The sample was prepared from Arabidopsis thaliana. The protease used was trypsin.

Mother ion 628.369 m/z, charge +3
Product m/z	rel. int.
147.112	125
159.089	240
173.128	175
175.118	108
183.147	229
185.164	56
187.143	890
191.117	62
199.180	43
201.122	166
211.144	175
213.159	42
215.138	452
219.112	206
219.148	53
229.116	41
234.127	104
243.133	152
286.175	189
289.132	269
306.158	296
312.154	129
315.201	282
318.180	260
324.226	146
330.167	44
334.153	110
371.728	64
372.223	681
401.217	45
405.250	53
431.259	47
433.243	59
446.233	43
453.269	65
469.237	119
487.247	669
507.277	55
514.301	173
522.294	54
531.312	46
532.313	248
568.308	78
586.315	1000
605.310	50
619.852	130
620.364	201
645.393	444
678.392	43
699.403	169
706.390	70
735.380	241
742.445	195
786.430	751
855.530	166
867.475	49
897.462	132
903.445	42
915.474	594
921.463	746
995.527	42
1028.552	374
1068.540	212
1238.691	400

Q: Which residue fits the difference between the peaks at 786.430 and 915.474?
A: For a gap of 129.044, the match is glutamate (E), with residue mass 129.043.

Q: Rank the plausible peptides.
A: TLAFVLPILESLVN[Deamidated]GPAK
Certainty: high

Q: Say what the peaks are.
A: 147.112: y1; 183.147: int LP-CO; 185.164: int VL-CO; 187.143: a2; 191.117: int AF-CO; 201.122: y2-NH3; 211.144: int LP; 213.159: int VL; 215.138: b2; 219.112: int AF; 243.133: int LE; 286.175: b3; 312.154: int LES-H2O; 315.201: y3; 318.180: int AFV; 324.226: int LPI; 330.167: int LES; 372.223: y4; 405.250: a4; 433.243: b4; 453.269: int PILE; 487.247: y5; 514.301: b5-H2O; 532.313: b5; 586.315: y6; 619.852: y12^2; 645.393: b6; 699.403: y7; 742.445: b7; 786.430: y8; 855.530: b8; 897.462: y9-H2O; 915.474: y9; 1028.552: y10; 1238.691: y12

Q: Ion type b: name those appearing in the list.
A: b2, b3, b4, b5, b6, b7 and b8.

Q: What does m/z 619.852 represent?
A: m/z 619.852 is identified as y12^2, representing the last 12 residues (PILESLVNGPAK), charge 2+.

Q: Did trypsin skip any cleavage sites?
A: No.